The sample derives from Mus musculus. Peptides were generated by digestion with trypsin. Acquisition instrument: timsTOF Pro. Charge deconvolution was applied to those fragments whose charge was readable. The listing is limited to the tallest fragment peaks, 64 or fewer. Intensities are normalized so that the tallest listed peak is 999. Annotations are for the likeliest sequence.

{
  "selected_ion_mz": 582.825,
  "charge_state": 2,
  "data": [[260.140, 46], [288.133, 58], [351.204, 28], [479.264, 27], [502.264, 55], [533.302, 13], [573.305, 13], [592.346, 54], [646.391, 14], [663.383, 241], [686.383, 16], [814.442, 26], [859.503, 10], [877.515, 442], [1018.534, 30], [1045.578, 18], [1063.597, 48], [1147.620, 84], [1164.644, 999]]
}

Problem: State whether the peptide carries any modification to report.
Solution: Yes. What should be reported: hydroxyisobutyrylation on K3.

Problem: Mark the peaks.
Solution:
y_3: 351.20
y_4: 479.26
y_5: 592.35
y_6: 663.38
y_7: 877.52
y_8: 1063.60
b_2: 288.13
b_3: 502.26
b_4: 573.31
b_5: 686.38
b_6: 814.44
b_8: 1018.53
a_2: 260.14
parent: 1164.64

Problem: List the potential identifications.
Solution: TWK[hydroxyisobutyryl]ALQGFK
Confidence: 0.90

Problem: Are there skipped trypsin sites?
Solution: There are none.

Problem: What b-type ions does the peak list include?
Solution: b2, b3, b4, b5, b6 and b8.